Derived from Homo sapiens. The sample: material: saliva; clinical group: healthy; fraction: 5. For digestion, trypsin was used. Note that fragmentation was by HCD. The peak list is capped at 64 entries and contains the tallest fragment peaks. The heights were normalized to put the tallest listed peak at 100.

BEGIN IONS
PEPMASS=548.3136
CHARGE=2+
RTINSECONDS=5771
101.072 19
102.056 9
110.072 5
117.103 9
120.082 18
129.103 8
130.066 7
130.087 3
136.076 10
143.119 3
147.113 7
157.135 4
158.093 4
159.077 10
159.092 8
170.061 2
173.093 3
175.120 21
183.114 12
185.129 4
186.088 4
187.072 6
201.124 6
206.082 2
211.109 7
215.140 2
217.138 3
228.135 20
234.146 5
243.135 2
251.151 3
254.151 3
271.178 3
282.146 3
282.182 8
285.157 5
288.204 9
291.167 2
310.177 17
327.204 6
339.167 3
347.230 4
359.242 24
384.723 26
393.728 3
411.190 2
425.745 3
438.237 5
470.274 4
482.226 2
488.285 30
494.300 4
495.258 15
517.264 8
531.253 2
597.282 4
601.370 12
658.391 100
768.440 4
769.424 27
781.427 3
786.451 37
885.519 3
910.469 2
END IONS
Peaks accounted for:
* 175.120 = y1 +R
* 288.204 = y2 +L
* 359.242 = y3 +A
* 488.285 = y4 +E
* 601.370 = y5 +L
* 658.391 = y6 +G
* 786.451 = y7 +Q
* 393.728 = y7(2+)
* 885.519 = y8 +V
* 211.109 = b2 +(pyro)-QV
* 310.177 = b3 +V
* 438.237 = b4 +Q
* 495.258 = b5 +G
* 158.093 = y1-NH3
* 271.178 = y2-NH3
* 470.274 = y4-H2O
* 768.440 = y7-H2O
* 769.424 = y7-NH3
* 384.723 = y7-H2O(2+)
* 183.114 = a2
* 282.182 = a3
* 157.135 = internal-AL-CO
* 185.129 = internal-AL
* 186.088 = internal-QG
* 215.140 = internal-LE-CO
* 228.135 = internal-VQ
* 243.135 = internal-LE
* 285.157 = internal-VQG
* 327.204 = internal-VVQ
* 101.072 = imm. Q
* 102.056 = imm. E
Likeliest peptide: (pyro)-QVVQGLEALR 0.99
Cleavages seen: 8 of 9
Organism: Homo sapiens
Precursor neutral mass: 1094.613 Da
Residues the ladder does not order: Q1-V2